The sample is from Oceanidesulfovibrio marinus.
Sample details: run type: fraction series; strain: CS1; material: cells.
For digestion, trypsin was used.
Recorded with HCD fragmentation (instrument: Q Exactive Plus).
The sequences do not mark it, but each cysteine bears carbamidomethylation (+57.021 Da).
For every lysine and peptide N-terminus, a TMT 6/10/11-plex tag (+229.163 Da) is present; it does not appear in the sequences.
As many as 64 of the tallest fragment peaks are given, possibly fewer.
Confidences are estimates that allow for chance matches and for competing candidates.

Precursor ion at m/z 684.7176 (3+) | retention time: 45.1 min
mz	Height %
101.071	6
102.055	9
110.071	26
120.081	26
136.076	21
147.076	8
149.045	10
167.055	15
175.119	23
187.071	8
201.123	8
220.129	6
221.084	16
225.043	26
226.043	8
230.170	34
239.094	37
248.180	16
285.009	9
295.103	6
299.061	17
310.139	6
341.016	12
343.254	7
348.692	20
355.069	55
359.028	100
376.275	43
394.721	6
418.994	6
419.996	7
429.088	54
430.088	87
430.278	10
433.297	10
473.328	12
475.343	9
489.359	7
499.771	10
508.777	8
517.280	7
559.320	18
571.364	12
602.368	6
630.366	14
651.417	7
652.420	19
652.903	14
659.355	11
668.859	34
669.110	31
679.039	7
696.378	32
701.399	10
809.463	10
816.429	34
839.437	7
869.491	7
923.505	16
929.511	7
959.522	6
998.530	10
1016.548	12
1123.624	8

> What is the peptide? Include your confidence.
ETGLADLSLNIHEIAAR
ID confidence: near certain

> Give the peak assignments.
816.429: b6
230.170: cleaved tag
696.378: y6
110.071: imm H
175.119: y1
348.692: y6^2+
559.320: y5
923.505: y8
630.366: b4
1016.548: b8
809.463: y7
701.399: b5
998.530: b8-H2O
430.278: y4
102.055: imm E
1123.624: y10
679.039: p-NH3^3+
929.511: b7
517.280: b3
602.368: a4

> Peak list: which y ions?
y1, y4, y5, y6, y7, y8 and y10.